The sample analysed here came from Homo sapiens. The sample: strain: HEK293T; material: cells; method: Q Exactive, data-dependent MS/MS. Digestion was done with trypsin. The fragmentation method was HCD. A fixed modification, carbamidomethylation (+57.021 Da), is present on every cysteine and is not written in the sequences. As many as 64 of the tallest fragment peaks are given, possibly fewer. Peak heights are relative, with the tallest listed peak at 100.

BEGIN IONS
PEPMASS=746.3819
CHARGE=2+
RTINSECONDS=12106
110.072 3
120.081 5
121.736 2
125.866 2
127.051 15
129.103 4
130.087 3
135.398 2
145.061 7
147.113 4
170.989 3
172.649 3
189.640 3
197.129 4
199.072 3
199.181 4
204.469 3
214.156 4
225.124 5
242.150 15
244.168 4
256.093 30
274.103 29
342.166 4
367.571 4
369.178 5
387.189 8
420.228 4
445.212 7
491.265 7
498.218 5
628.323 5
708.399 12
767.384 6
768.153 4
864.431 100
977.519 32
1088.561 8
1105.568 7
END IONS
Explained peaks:
m/z 147.113: y1
m/z 420.228: y3
m/z 491.265: y4
m/z 767.384: y6
m/z 864.431: y7
m/z 977.519: y8
m/z 1105.568: y9
m/z 145.061: b2
m/z 274.103: b3
m/z 387.189: b4
m/z 628.323: b6
m/z 129.103: y1-H2O
m/z 130.087: y1-NH3
m/z 1088.561: y9-NH3
m/z 127.051: b2-H2O
m/z 256.093: b3-H2O
m/z 369.178: b4-H2O
m/z 498.218: b5-NH3
m/z 214.156: int. LQ-CO
m/z 242.150: int. LQ
m/z 445.212: int. PFQ(+0.98)A
m/z 120.081: immonium F
Best candidate: GSELQLPFQ(+0.98)ACLK (99%)
Mods: deamidation on Q9; Theoretical neutral mass: 1490.7439 Da; Matched intensity: 82%; Bond coverage: 9 of 12; Source protein: Pre-mRNA-processing-splicing factor 8 (PRPF8, Q6P2Q9); Species: Homo sapiens; Observed mass: 1490.749 Da; Stretches of unproven order: G1-S2, F8-Q9, C11-L12